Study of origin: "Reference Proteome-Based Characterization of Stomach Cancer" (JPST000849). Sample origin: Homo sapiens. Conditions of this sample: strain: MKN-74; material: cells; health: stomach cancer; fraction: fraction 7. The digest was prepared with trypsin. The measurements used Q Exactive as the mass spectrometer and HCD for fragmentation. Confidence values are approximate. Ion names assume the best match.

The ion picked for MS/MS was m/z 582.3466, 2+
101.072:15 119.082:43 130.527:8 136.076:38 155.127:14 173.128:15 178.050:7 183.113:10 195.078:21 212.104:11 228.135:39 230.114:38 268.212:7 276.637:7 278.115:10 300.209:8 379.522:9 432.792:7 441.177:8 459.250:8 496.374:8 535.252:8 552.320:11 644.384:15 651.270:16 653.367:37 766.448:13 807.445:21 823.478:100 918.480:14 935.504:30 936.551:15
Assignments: 552.320 [y5], 653.367 [y6], 766.448 [y7], 823.478 [y8], 936.551 [y9], 228.135 [b3], 101.072 [a2]
Assignment: AGVIGLTQTAAR[Label:13C(6)] (fairly confident, 90%)
Elemental formula: C43[13C]6H88N16O16; Monoisotopic mass: 1162.6765 Da; Precursor error: +1.8 ppm; Share of listed intensity explained: 38%; Bond coverage: 5 of 11; Source protein: (3R)-3-hydroxyacyl-CoA dehydrogenase (HSD17B8, Q92506); Taxon: Homo sapiens; Order not fixed by the main ion series: A1-V3, Q8-R12